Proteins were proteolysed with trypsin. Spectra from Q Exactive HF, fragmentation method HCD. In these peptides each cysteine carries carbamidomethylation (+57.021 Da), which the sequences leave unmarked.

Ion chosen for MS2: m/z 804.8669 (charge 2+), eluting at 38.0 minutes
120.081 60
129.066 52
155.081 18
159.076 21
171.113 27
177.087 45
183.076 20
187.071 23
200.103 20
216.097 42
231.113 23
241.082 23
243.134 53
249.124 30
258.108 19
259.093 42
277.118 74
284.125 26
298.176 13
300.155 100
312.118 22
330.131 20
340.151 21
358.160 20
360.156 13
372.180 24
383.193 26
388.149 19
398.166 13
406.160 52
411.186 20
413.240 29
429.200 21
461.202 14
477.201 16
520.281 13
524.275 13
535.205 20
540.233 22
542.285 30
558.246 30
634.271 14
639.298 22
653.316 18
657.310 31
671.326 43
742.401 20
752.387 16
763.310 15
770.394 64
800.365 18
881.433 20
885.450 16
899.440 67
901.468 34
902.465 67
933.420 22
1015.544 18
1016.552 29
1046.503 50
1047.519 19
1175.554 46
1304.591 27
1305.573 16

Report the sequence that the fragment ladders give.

A neutral mass of 1607.719 Da follows from the precursor at m/z 804.8669 with charge 2+.

b ions, from the N-terminus, starting at a proton (1.007):
b2 171.113: +170.106 = perhaps A + V, or G + L/I (order unknown)
b3 300.155: +129.042 = E
b4 413.240: +113.085 = L/I
b5 542.285: +129.045 = E
b6 671.326: +129.041 = E
b7 770.394: +99.068 = V
b8 899.440: +129.046 = E
b9 1046.503: +147.063 = F
b10 1175.554: +129.051 = E
b11 1304.591: +129.037 = E
Last b -> MH+ - H2O (whole peptide): 286.12 = a gap of unknown composition

These steps get as far as [170.106]ELEEVEFEE[286.12], leaving the gaps open. L stands for leucine or isoleucine, which have the same mass.

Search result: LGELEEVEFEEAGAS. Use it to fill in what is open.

Gap 170.106 -> LG (170.106)
Gap 286.12 -> AGAS (286.128)
Calculated mass 1607.720 Da; observed 1607.719 Da.

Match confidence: 0.99
Ion assignments:
177.087	y2
171.113	b2
300.155	b3
413.240	b4
542.285	b5
671.326	b6
770.394	b7
899.440	b8
1046.503	b9
1175.554	b10
1304.591	b11
159.076	y2-H2O
216.097	y3-H2O
524.275	b5-H2O
653.316	b6-H2O
752.387	b7-H2O
881.433	b8-H2O
742.401	a7
200.103	int(AGA)
258.108	int(EAG)
312.118	int(EEA-H2O)
330.131	int(EEA)
340.151	int(EEV-H2O)
358.160	int(EEV)
372.180	int(ELE)
388.149	int(EFE-H2O)
406.160	int(EFE)
429.200	int(GELE)
477.201	int(FEEA)
535.205	int(EFEE)
120.081	imm. F